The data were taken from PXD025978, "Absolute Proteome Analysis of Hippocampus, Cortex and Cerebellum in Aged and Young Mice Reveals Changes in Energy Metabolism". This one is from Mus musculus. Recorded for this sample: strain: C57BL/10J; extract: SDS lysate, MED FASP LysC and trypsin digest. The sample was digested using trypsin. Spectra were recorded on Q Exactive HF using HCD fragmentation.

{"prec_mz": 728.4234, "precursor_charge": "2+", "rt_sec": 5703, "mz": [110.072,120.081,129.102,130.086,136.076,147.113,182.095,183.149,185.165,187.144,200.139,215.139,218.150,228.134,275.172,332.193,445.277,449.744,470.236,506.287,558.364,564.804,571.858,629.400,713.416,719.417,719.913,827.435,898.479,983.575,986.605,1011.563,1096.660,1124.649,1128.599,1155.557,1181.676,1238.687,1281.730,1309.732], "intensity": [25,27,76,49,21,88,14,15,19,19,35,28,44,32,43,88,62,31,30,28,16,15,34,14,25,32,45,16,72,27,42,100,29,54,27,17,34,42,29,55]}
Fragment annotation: y1 at 147.11, y2 at 218.15, y3 at 275.17, y4 at 332.19, y5 at 445.28, y6 at 558.36, y7 at 629.40, y10 at 986.61, y11^2+ at 571.86, b4 at 470.24, b7 at 827.44, b8 at 898.48, b8^2+ at 449.74, b9 at 1011.56, b9^2+ at 506.29, b10 at 1124.65, b11 at 1181.68, b12 at 1238.69, b13 at 1309.73, y1-H2O at 129.10, y1-NH3 at 130.09, y2-H2O at 200.14, a9 at 983.58, a10 at 1096.66, a13 at 1281.73, precursor-H2O^2+ at 719.42, precursor-NH3^2+ at 719.91, int LGG at 228.13, immonium F at 120.08
Proposed peptides: {"SPERPFLAILGGAK": "very strong, 99%"}
Formula: C67H110N18O18
Theoretical neutral mass: 1454.8245 Da
Precursor mass error: +5.3 ppm
Explained intensity: 85%
Cleavages seen: 9 of 13
Species: Mus musculus
Cleavage: one end was not made by the enzyme